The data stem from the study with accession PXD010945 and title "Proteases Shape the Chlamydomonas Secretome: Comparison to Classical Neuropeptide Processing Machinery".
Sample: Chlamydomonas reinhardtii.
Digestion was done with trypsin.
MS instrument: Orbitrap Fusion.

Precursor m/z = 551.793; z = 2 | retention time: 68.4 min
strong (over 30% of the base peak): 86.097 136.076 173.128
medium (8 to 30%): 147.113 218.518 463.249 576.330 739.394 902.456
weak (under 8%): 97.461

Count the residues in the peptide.
Residues: 10.

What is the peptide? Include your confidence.
SIYYLAGTSK
Certainty: confident

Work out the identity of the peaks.
L/I immonium = 86.097, Y immonium = 136.076, y1 = 147.113, a2 = 173.128, y5 = 463.249, y6 = 576.330, y7 = 739.394, y8 = 902.456